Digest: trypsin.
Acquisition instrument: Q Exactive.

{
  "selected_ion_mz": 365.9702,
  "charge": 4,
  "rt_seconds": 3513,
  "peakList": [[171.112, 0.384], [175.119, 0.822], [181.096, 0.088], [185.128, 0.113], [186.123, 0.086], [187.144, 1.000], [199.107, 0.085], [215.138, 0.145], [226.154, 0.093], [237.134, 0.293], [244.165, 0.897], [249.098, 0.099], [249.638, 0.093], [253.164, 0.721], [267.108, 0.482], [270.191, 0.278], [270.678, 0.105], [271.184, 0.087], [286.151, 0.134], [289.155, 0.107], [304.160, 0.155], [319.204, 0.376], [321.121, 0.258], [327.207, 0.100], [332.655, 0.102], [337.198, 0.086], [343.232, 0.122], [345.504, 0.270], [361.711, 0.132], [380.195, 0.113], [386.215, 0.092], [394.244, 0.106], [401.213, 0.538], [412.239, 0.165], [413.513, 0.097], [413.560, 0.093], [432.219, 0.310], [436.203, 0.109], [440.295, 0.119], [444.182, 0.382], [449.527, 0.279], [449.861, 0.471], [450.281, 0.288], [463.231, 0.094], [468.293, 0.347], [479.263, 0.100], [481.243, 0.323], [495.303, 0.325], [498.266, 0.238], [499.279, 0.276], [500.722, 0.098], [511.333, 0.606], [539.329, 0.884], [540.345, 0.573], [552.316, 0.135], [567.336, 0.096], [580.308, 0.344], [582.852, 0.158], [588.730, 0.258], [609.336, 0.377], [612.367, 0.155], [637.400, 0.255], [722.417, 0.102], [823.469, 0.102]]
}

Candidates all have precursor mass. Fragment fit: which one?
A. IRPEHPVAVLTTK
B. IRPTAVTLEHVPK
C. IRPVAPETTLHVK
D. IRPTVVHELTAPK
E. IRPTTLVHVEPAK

B, namely IRPTAVTLEHVPK. Matched b and y ions stand at 1 for A, 10 for B, 1 for C, 3 for D and 2 for E.

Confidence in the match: very strong, 99%
Interpreted peaks:
b3-H2O²⁺: 175.119
y2-H2O: 226.154
y2: 244.165
b2-NH3: 253.164
b2: 270.191
y3: 343.232
y6²⁺: 361.711
int LEH: 380.195
y7²⁺: 412.239
a4: 440.295
b4-H2O: 450.281
int EHVP: 463.231
b4: 468.293
int LEHV: 479.263
int TLEH: 481.243
a5: 511.333
b5: 539.329
y5: 609.336
y6: 722.417
y7: 823.469